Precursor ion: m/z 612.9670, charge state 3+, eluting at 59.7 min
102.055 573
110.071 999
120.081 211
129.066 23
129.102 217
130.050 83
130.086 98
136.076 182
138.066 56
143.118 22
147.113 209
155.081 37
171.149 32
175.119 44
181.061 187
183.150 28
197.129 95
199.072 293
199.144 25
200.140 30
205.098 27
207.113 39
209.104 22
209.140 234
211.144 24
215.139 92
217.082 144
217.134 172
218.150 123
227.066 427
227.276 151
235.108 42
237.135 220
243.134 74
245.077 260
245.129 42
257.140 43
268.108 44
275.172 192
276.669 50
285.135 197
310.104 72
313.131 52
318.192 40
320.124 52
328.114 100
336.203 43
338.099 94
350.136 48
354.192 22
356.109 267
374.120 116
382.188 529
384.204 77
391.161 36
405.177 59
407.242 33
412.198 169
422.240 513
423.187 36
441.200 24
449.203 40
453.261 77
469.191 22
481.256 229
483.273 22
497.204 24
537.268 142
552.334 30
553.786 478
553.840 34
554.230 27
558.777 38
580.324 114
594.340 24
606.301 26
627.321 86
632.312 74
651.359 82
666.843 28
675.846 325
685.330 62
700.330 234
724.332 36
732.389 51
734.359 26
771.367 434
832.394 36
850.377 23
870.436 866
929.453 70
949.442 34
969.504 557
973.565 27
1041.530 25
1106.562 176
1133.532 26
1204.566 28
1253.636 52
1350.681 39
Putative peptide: EDELPFHVVAYDFGAK [0.99]
Elemental formula: C86H121N19O26 | Precursor mass error: +3.3 ppm | Intensity explained: 82% | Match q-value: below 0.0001 | Order not shown by the fragments: E1-D2
Assigned peaks: {"102.055": "a1", "110.071": "H immonium", "120.081": "F immonium", "129.066": "internal GA", "129.102": "y1-H2O", "130.086": "y1-NH3", "136.076": "Y immonium", "147.113": "y1", "171.149": "internal VV-CO", "183.150": "internal LP-CO", "199.144": "internal VV", "200.140": "y2-H2O", "205.098": "internal FG", "207.113": "internal AY-CO", "209.140": "internal HV-CO", "211.144": "internal LP", "215.139": "internal EL-CO", "217.082": "a2", "217.134": "internal PF-CO", "218.150": "y2", "227.066": "b2-H2O", "235.108": "internal AY", "237.135": "internal HV", "243.134": "internal EL", "245.077": "b2", "245.129": "internal PF", "257.140": "internal FH-CO", "275.172": "y3", "285.135": "internal FH", "320.124": "internal DFG", "336.203": "internal HVV", "350.136": "internal AYD", "356.109": "b3-H2O", "374.120": "b3", "382.188": "internal PFH", "384.204": "internal FHV", "391.161": "internal DFGA", "407.242": "internal HVVA", "422.240": "y4", "449.203": "internal VAYD", "469.191": "b4-H2O", "481.256": "internal PFHV", "483.273": "internal FHVV", "497.204": "internal AYDF", "537.268": "y5", "553.786": "y10²⁺", "580.324": "internal PFHVV", "627.321": "y11²⁺", "651.359": "internal PFHVVA", "666.843": "y12-H2O²⁺", "675.846": "y12²⁺", "700.330": "y6", "732.389": "y13²⁺", "771.367": "y7", "850.377": "b7-H2O", "870.436": "y8", "949.442": "b8-H2O", "969.504": "y9", "1106.562": "y10", "1253.636": "y11", "1350.681": "y12"}

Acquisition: Proteins were cut into peptides with trypsin. Peptides were fragmented with HCD.